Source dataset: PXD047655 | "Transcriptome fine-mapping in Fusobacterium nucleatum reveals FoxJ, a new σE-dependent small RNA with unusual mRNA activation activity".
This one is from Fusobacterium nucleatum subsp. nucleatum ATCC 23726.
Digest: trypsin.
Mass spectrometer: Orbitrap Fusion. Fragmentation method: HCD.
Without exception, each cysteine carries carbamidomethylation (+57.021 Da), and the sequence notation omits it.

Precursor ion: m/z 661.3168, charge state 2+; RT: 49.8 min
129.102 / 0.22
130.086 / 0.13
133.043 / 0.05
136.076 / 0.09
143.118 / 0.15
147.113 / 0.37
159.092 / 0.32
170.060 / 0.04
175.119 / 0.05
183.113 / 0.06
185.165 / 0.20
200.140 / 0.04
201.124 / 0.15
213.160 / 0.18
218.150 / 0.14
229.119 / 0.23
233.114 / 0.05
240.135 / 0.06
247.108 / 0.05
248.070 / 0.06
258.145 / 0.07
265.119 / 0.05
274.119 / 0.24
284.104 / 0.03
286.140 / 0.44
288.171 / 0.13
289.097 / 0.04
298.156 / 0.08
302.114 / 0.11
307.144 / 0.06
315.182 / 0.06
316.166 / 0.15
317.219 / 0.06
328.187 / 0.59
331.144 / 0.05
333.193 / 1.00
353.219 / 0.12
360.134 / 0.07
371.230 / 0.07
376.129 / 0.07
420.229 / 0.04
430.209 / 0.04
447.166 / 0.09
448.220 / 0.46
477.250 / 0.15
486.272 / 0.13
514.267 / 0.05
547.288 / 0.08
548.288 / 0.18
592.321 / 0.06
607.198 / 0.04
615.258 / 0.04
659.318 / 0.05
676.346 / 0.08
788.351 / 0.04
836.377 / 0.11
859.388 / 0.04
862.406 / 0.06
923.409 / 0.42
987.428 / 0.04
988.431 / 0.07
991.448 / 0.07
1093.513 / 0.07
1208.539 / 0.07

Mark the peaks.
  129.102 y1-H2O
  130.086 y1-NH3
  133.043 immonium C(cam)
  147.113 y1
  200.140 y2-H2O
  201.124 a2
  218.150 y2
  229.119 b2
  258.145 a3
  286.140 b3
  317.219 y3
  331.144 int ACV
  360.134 int CQA
  376.129 int SCQ
  447.166 int SCQA
  477.250 y4
  548.288 y5
  659.318 y6-NH3
  676.346 y6
  836.377 y7
  923.409 y8
  1093.513 y10
  1208.539 y11

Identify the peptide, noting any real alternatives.
IDGISCQACVAK [99%]

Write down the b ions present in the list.
b2 and b3.